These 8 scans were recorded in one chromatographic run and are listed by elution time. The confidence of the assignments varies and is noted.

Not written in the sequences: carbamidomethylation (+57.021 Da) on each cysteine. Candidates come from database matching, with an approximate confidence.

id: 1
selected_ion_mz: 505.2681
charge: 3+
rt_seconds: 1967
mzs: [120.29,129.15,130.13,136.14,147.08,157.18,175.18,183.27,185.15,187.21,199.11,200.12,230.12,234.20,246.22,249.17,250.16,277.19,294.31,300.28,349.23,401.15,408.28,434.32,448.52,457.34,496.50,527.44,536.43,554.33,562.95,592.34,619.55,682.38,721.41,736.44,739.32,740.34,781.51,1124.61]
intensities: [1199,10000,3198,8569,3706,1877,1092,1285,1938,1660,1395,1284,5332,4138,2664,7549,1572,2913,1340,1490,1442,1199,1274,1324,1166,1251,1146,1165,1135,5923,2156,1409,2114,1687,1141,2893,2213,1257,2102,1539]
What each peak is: 129.15 (y1-H2O); 136.14 (imm Y); 249.17 (a2); 234.20 (y2); 147.08 (y1); 277.19 (b2); 739.32 (y6); 562.95 (y10(2+)); 619.55 (y11(2+)); 1124.61 (y10); 349.23 (y3); 592.34 (y5); 434.32 (y7(2+)); 740.34 (y6+i); 527.44 (y9(2+)); 721.41 (y6-H2O); 175.18 (y3(2+))
Hits:
#1 IYIADAKFDKDSK [99%]
Protein: Methylamine dehydrogenase heavy chain (MADH) (BB050_02413, A0AAC9D0S6)

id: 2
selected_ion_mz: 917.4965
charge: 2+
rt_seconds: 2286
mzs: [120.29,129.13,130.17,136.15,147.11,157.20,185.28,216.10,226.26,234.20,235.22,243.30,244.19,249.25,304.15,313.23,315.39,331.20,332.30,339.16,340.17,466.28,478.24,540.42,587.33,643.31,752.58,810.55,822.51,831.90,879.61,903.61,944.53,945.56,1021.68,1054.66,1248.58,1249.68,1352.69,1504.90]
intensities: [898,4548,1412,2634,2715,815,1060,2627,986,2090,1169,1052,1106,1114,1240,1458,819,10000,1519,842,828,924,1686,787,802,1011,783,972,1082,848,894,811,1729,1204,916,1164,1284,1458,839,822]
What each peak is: 331.20 (y3); 129.13 (y1-H2O); 147.11 (y1); 216.10 (b2); 234.20 (y2); 478.24 (y4); 313.23 (y3-H2O); 1248.58 (y12); 1054.66 (y10); 643.31 (b7); 1021.68 (b11); 879.61 (b9); 315.39 (b3); 587.33 (y11-H2O(2+))
Hits:
#1 SKVGTIGHVAATSFFPSK [99%]

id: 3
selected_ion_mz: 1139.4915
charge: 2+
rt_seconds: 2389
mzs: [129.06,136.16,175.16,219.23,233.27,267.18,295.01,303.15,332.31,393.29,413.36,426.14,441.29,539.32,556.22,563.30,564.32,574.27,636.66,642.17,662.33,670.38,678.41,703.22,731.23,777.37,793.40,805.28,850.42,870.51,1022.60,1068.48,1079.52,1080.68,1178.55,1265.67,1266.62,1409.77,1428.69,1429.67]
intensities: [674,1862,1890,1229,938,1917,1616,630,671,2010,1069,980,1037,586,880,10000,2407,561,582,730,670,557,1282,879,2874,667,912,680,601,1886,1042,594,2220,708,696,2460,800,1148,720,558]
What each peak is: 563.30 (y5); 1265.67 (y12); 564.32 (y5+i); 1079.52 (y10); 267.18 (a2); 175.16 (y1); 295.01 (b2); 678.41 (y6); 1022.60 (y9); 793.40 (y7); 556.22 (b4-NH3); 1266.62 (y12+i); 1428.69 (y13); 1080.68 (y10+i); 1178.55 (y11); 303.15 (y3); 850.42 (b6); 1429.67 (y13+i); 670.38 (b5-NH3)
Hits:
#1 YMYDNYYSVGTKDDPYAGR [99%]
Protein: GldK (pkn1_2, A0A1G5KD68)

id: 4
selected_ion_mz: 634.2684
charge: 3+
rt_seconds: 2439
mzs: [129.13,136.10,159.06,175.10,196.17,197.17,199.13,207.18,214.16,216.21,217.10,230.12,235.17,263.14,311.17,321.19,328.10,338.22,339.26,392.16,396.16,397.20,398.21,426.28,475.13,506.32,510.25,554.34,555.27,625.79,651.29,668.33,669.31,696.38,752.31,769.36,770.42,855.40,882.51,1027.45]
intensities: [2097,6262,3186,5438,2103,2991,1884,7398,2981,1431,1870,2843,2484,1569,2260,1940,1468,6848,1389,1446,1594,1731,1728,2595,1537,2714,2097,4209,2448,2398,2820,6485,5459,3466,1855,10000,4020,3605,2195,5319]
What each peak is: 769.36 (y6); 207.18 (a2); 338.22 (y2); 668.33 (y5); 136.10 (imm Y); 175.10 (y1); 554.34 (y4); 770.42 (y6+i); 651.29 (y5-NH3); 506.32 (y8(2+)); 235.17 (b2); 882.51 (y7); 510.25 (b8(2+)); 321.19 (y2-NH3); 217.10 (b2-H2O); 752.31 (y12(2+) or y6-NH3)
Hits:
#1 SFYM[Oxidation]DETEITNSEYR [99%]
Protein: GldK (pkn1_2, A0A1G5KD68)

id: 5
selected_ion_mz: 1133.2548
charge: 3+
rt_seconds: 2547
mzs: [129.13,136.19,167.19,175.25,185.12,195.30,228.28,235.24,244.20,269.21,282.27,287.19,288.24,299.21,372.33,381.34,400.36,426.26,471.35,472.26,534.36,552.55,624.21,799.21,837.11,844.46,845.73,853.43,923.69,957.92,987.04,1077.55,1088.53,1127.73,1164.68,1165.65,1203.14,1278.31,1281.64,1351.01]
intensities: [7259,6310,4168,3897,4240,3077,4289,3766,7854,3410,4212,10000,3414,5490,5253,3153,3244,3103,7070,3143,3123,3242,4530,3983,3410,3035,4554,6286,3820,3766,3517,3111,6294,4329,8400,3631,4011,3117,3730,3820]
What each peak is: 287.19 (b3); 1164.68 (y23(2+)); 244.20 (y2); 129.13 (y1-H2O); 471.35 (b5); 1088.53 (b21(2+)); 853.43 (y8); 845.73 (y16(2+) or b17-H2O(2+)); 269.21 (b3-H2O); 400.36 (b4); 381.34 (y3); 534.36 (y5-H2O)
Hits:
#1 ATNLALDKQDGPTILVGHSWGGTVITEAGNHPK [90%]

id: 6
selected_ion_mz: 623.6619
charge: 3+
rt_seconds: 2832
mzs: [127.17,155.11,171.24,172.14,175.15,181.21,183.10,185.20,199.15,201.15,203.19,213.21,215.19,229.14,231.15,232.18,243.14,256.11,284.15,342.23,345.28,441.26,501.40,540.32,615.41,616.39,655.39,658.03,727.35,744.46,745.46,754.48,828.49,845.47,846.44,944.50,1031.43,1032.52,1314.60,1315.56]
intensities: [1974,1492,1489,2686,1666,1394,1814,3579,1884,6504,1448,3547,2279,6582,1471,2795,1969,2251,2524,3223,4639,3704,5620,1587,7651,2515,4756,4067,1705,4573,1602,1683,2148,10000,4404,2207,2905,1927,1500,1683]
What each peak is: 845.47 (y8); 615.41 (y6); 501.40 (y5); 345.28 (y3); 744.46 (y7); 846.44 (y8+i); 342.23 (a4); 232.18 (y2); 172.14 (b2); 616.39 (y6+i); 215.19 (y2-NH3); 944.50 (y9); 828.49 (y8-NH3); 727.35 (y7-NH3); 175.15 (y1); 745.46 (y7+i); 155.11 (b2-NH3)
Hits:
#1 GNPTIEVDVVTENGVLGR [99%]
Protein: Enolase (eno, A0A1G5J9T9)

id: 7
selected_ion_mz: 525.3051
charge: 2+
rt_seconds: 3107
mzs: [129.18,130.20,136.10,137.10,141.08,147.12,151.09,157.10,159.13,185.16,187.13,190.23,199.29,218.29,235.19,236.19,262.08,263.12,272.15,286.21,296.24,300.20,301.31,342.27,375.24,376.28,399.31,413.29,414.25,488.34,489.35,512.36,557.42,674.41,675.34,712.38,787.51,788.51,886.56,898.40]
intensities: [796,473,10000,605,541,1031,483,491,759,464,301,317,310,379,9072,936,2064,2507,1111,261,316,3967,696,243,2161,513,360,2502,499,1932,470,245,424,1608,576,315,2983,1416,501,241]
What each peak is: 235.19 (a2); 787.51 (y6); 263.12 (b2); 375.24 (y3); 262.08 (y2); 488.34 (y4); 674.41 (y5); 788.51 (b6); 147.12 (y1); 129.18 (y1-H2O); 159.13 (imm W); 376.28 (b3); 886.56 (y7); 489.35 (y4+i)
Hits:
#1 YVLWIIDK [99%]

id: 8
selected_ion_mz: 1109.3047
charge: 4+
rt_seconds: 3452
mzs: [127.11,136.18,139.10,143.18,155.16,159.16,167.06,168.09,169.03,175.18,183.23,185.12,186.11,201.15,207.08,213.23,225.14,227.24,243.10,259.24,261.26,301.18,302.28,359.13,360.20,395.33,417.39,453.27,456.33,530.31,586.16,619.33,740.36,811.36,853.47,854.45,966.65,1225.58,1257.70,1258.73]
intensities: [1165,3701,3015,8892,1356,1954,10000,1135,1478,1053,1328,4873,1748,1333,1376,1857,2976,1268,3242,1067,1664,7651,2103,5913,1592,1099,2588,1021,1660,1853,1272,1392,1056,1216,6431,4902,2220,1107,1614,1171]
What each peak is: 853.47 (y7); 136.18 (imm Y); 966.65 (y8); 530.31 (y4); 1257.70 (y11); 207.08 (a2); 1258.73 (y11+i); 1225.58 (b12); 175.18 (y1)
Hits:
#1 AYYGPGFLLTAAPETQYVQGGYTTYTDTFGSFLPIIQNLR [60%]
#2 other [40%]

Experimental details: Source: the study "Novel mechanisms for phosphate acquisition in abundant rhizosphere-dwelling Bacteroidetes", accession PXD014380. The sample was prepared from Flavobacterium sp. 316. The study asks how rhizosphere Flavobacterium acquire phosphorus. The model strain Flavobacterium johnsoniae DSM2064 was grown in triplicate cultures in minimal medium with replete or deplete phosphate, and proteins were analysed by label-free shotgun proteomics. Cultures in Minimal A medium (glucose) with 1.4 mM or 50 µM KH2PO4, harvested mid-exponential (~18 h); tryptic peptides, nanoLC reversed phase C18 (PepMap), Orbitrap Fusion, HCD with ion trap MS2, label-free quantification (MaxQuant). Recorded for this sample: strain: DSM2064 (UW101); treatment: phosphate replete; dose: 1.4 mM KH2PO4; medium: Minimal A medium with glucose. Enzyme used for proteolysis: trypsin. Analysis was carried out on Orbitrap Fusion ETD. Fragments were measured at unit resolution, so match them within 0.5 m/z.